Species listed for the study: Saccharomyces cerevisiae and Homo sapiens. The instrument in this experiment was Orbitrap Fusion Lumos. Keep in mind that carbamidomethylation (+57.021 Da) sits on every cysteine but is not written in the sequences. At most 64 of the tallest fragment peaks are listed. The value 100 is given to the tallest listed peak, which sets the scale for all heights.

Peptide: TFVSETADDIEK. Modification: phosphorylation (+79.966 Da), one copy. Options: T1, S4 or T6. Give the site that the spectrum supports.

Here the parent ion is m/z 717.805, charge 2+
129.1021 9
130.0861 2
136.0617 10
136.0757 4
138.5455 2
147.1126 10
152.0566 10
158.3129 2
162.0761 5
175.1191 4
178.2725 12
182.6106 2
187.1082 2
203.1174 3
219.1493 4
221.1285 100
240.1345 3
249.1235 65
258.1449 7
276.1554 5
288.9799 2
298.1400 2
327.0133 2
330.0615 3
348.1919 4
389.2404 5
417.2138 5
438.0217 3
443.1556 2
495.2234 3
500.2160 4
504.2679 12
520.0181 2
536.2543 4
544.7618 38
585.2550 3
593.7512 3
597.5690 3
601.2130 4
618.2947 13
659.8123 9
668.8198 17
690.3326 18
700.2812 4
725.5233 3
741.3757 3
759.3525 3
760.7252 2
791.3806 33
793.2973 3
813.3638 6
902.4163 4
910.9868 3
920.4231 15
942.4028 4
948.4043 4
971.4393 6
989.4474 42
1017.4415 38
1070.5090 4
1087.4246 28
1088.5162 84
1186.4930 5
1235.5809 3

TFVS[Phospho]ETADDIEK, modified at S4. Looking at y7 at 791.3806 and y8 at 920.4231, the match is with S4, not with T6. The signal assigned to b2 at 249.1235, y9 at 1087.4246 and y10 at 1186.4930 is compatible with S4 and not with T1.

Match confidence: 99%
Matched peaks: {"129.10": "y1-H2O", "130.09": "y1-NH3", "147.11": "y1", "221.13": "a2", "249.12": "b2", "258.14": "y2-H2O", "276.16": "y2", "348.19": "b3", "389.24": "y3", "417.21": "b4-H3PO4", "495.22": "y9-H3PO4(2+)", "504.27": "y4", "544.76": "y10-H3PO4(2+)", "593.75": "y10(2+)", "618.29": "y11-H3PO4(2+)", "668.82": "prec-H3PO4(2+)", "690.33": "y6", "791.38": "y7", "902.42": "y8-H2O", "920.42": "y8", "948.40": "b9-H3PO4", "989.45": "y9-H3PO4", "1087.42": "y9", "1088.52": "y10-H3PO4", "1186.49": "y10", "1235.58": "y11-H3PO4"}